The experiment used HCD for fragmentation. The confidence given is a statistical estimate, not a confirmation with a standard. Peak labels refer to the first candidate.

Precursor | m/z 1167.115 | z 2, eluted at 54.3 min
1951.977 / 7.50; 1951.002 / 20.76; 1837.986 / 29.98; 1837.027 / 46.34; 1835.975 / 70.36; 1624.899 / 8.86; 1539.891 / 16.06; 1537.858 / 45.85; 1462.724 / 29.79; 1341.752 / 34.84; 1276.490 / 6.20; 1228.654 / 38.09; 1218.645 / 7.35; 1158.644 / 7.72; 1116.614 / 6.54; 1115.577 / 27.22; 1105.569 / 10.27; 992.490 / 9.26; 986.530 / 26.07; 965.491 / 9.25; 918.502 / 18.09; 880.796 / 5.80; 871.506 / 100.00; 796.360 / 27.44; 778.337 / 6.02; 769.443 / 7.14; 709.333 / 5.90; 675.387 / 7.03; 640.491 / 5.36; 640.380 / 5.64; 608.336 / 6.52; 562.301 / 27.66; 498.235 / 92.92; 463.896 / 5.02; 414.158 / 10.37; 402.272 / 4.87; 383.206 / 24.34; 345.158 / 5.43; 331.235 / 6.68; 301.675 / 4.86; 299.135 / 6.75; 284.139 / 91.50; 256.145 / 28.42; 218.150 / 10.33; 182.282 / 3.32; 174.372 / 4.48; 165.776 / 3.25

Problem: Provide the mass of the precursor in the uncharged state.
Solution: The value is 2332.215 Da, the product of (m/z − 1.00728) and 2.

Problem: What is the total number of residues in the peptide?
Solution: The peptide is 21 residues long.

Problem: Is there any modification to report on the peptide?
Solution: Yes, it is modified: carbamidomethylation on C17.

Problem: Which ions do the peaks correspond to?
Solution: 218.150: y2 +AK, 331.235: y3 +L, 402.272: y4 +A, 562.301: y5 +C(cam), 675.387: y6 +L, 871.506: y8 +PV, 986.530: y9 +D, 1115.577: y10 +E, 1228.654: y11 +L, 1341.752: y12 +L, 1537.858: y14 +PV, 769.443: y14++, 1624.899: y15 +S, 1835.975: y17 +PN, 918.502: y17++, 1951.002: y18 +D, 284.139: b2 +PW, 383.206: b3 +V, 498.235: b4 +D, 709.333: b6 +PN, 796.360: b7 +S, 992.490: b9 +PV, 1105.569: b10 +L, 1218.645: b11 +L, 1462.724: b13 +ED, 256.145: a2, 299.135: internal PNS, 345.158: internal LC(cam)A, 608.336: internal PNSPVL

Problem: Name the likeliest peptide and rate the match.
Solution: PWVDPNSPVLLEDPVLC(cam)ALAK (99%)

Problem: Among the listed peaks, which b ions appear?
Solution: b2, b3, b4, b6, b7, b9, b10, b11 and b13.